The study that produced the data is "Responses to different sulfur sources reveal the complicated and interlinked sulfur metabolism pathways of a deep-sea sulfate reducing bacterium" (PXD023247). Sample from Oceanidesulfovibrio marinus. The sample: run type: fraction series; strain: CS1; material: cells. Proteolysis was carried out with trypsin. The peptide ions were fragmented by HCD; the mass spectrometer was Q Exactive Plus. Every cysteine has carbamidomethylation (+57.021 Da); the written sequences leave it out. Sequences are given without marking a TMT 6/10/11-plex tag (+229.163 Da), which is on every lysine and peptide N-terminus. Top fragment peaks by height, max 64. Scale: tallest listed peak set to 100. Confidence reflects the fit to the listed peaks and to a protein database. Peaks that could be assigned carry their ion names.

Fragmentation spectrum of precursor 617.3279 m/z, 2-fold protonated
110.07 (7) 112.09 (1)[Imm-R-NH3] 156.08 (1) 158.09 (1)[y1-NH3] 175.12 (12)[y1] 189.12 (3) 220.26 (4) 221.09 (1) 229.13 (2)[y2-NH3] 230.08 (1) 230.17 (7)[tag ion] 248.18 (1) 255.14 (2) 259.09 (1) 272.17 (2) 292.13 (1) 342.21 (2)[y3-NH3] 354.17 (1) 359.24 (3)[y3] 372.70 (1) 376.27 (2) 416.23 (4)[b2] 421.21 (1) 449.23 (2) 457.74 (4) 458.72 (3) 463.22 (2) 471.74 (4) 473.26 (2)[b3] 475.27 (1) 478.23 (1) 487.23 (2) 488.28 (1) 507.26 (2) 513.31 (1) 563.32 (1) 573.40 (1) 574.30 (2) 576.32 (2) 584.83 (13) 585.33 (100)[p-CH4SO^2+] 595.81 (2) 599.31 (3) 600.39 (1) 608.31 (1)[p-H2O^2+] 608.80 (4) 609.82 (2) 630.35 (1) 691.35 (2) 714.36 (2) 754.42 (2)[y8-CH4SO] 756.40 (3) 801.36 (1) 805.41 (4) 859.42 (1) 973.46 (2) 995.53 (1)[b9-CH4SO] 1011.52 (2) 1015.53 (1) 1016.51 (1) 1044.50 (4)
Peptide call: ADGGTM[Oxidation]PLAR
Confidence: probable, 90%
Modified residues: oxidation on M6; Matched intensity: 55%; Backbone bonds with an ion: 4 of 9; Neutral mass: 1232.641 Da; Stretches of unproven order: A1-D2, G4-P7, L8-A9